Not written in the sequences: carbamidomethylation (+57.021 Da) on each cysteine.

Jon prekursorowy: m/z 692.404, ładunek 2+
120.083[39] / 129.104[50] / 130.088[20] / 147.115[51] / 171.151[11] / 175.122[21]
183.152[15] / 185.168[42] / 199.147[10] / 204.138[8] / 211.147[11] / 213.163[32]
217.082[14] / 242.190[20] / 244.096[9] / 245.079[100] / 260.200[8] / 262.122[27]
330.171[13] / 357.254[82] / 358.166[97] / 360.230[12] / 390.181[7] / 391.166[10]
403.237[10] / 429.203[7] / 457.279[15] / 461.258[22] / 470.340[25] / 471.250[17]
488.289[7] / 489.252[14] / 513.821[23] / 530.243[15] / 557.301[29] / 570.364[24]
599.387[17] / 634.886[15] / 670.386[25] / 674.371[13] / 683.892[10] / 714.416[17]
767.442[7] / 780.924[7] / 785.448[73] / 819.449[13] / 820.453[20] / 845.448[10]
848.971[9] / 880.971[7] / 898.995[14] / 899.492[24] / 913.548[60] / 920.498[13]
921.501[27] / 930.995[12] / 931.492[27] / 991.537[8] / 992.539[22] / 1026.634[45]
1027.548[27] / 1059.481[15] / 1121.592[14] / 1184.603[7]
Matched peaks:
129.104: y1-18
130.088: y1-17
147.115: y1
183.152: internal-LP-28
211.147: internal-LP
217.082: a2
242.190: y2-18
245.079: b2
260.200: y2
330.171: a3
357.254: y3
358.166: b3
429.203: internal-ADEL
457.279: y8^2
470.340: y4
471.250: b4
513.821: y9^2
570.364: y10^2
599.387: y5
634.886: y11^2
670.386: b6
683.892: precursor-17^2
714.416: y6
767.442: y7-18
785.448: y7
913.548: y8
1026.634: y9
1027.548: b9
Peptide candidates:
1. DEILKADELPIK (prob. 99%)
Mods: none
Chemical formula: C62H106N14O21
Theoretical neutral mass: 1382.7657 Da
Intensity explained: 60%
Bonds covered: 11 of 11
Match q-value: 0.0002
Source protein: Serine--tRNA ligase (serS, A0A1D2L135)
Position in protein: 242-253
Probable co-eluting peptide: FNEATGETLLMR (2+), giving y1 175.122, b2 262.122, b3 391.166, y7 819.449, y8 920.498, y9 991.537

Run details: The sample: material: bacterial cells; medium: meat simulation medium; time: exponential growth phase. The digest was prepared with trypsin. The spectra come from Q Exactive HF-X, and fragmentation was by HCD.